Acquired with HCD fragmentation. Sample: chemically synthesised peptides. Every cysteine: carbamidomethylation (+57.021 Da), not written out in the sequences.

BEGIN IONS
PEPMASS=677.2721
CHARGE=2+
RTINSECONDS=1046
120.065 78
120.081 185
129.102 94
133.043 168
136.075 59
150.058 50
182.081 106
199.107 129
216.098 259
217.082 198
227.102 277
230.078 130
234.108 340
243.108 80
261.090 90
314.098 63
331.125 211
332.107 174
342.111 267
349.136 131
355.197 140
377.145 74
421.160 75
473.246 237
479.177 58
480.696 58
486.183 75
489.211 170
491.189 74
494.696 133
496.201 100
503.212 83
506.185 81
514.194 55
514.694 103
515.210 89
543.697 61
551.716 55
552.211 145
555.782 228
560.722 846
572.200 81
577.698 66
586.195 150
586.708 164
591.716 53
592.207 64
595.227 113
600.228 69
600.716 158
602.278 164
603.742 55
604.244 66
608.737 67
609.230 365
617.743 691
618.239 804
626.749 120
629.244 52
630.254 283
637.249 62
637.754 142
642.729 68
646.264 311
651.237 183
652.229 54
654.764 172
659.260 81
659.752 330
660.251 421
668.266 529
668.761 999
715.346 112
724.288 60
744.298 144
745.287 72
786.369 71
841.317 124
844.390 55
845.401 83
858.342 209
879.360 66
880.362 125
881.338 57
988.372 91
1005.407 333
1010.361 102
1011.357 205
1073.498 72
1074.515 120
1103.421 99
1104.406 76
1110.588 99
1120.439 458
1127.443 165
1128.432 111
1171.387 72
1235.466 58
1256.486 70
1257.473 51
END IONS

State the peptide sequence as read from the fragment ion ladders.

The precursor appears at m/z 677.2721 with charge 2+; its neutral mass is 1352.530 Da.

y-ion series, C-terminus onward, starting at 19.018 (water plus a proton):
y1 120.065: +101.047 = T
y2 234.108: +114.043 = N
y3 349.136: +115.028 = D
y4 496.201: +147.065 = F
y6 724.288: +228.087 = a gap that may be M + P, or N + N (this step gives no order)
y 1127.443: +403.155 = an unread stretch
y 1256.486: +129.043 = E
Going from the last y ion to the whole peptide (MH+): 97.05 = P

Series: b; read from: N-terminus; start: a proton (1.007):
b2 227.102: +226.095 = a gap that may be E + P (this step gives no order)
b3 355.197: +128.095 = K
b5 630.254: +275.057 = a gap that may be C(+57.02) + D (this step gives no order)
b6 744.298: +114.044 = N
b7 858.342: +114.044 = N
b8 1005.407: +147.065 = F
b9 1120.439: +115.032 = D
(MH+ - H2O) less the final b ion: 215.09 = a gap that may be N + T, or Q + S (this step gives no order)

From these steps alone: PEK<gap 275.057>NNFDNT.

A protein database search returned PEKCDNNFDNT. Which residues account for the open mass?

C[+57.0215]D weighs 275.058, for the gap of 275.057.
The whole peptide comes to 1352.530 Da, against 1352.530 measured.

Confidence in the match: very high
Ion assignments:
120.065 → y1
234.108 → y2
349.136 → y3
496.201 → y4
724.288 → y6
1127.443 → y9
1256.486 → y10
227.102 → b2
355.197 → b3
630.254 → b5
744.298 → b6
858.342 → b7
1005.407 → b8
503.212 → b8^2
1120.439 → b9
560.722 → b9^2
617.743 → b10^2
216.098 → y2-H2O
217.082 → y2-NH3
331.125 → y3-H2O
332.107 → y3-NH3
479.177 → y4-NH3
841.317 → b7-NH3
421.160 → b7-NH3^2
988.372 → b8-NH3
494.696 → b8-NH3^2
1103.421 → b9-NH3
551.716 → b9-H2O^2
552.211 → b9-NH3^2
608.737 → b10-H2O^2
609.230 → b10-NH3^2
199.107 → a2
668.266 → precursor-H2O^2
668.761 → precursor-NH3^2
230.078 → internal DN
377.145 → internal NFD
491.189 → internal DNNF
120.081 → imm F
133.043 → imm C(cam)
618.239 → b10^2 iso1